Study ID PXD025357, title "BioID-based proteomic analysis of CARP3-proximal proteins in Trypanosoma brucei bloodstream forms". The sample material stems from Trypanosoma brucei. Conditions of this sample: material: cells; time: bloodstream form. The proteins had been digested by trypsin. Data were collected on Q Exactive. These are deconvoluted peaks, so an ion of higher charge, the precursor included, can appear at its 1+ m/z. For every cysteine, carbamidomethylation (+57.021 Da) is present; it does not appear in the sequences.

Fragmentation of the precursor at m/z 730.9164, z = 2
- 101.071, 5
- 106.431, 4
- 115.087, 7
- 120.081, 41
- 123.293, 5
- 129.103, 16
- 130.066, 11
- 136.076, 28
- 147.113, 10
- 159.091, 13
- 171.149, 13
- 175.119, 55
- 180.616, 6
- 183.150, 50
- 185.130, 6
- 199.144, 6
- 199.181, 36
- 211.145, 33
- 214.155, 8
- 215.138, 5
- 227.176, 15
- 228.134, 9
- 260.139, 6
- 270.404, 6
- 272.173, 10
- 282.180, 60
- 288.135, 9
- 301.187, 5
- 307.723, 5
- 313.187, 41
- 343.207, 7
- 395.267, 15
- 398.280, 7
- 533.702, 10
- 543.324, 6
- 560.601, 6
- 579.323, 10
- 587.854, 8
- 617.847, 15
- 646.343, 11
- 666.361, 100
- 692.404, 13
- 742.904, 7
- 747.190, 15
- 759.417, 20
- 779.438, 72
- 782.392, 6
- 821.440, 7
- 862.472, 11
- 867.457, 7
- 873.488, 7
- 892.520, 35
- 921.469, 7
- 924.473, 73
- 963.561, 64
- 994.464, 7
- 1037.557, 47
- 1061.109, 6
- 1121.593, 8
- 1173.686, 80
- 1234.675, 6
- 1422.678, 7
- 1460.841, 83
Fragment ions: imm(Y) at 136.076 | imm(W) at 159.091 | y1+ at 175.119 | a2+ at 260.139 | int(PLA) at 282.180 | b2+ at 288.135 | int(PLAL) at 395.267 | y6+ at 666.361 | y7+ at 779.438 | y8+ at 892.520 | y9+ at 963.561 | y11+ at 1173.686
Top candidate: WTPLALLGYVTAR, probability 99%
Modified residues: none
Explained intensity: 41%
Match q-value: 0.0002
Protein: adenylate cyclase (Tb08.30P3.110, Q57V80)
Protein positions: 723-735
Neutral mass: 1459.818 Da
Order not fixed by the main ion series: W1-T2, P3-L4, G8-A12